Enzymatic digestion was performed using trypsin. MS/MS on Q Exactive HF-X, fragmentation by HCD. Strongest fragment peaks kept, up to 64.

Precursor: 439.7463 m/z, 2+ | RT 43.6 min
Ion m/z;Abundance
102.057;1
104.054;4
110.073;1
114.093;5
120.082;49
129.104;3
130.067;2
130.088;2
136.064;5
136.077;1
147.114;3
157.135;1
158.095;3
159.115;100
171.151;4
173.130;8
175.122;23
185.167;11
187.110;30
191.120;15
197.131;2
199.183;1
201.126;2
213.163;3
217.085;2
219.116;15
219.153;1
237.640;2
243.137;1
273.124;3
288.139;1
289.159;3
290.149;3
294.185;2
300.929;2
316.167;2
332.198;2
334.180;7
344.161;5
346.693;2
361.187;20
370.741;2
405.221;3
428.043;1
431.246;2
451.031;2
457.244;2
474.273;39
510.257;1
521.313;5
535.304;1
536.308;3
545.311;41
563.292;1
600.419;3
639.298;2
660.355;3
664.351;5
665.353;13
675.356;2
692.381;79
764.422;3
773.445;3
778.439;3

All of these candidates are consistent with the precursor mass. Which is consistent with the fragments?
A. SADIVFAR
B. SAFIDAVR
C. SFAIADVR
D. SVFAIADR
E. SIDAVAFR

The peptide is SVFAIADR (D).

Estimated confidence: 0.99
Fragment ions: 120.082 -> imm F, 158.095 -> y1-NH3, 159.115 -> a2, 175.122 -> y1, 187.110 -> b2, 191.120 -> internal-FA-CO, 219.116 -> internal-FA, 237.640 -> y4++, 273.124 -> y2-NH3, 290.149 -> y2, 316.167 -> b3-H2O, 332.198 -> internal-FAI, 334.180 -> b3, 344.161 -> y3-NH3, 346.693 -> y6++, 361.187 -> y3, 405.221 -> b4, 457.244 -> y4-NH3, 474.273 -> y4, 545.311 -> y5, 675.356 -> y6-NH3, 692.381 -> y6, 773.445 -> y7-H2O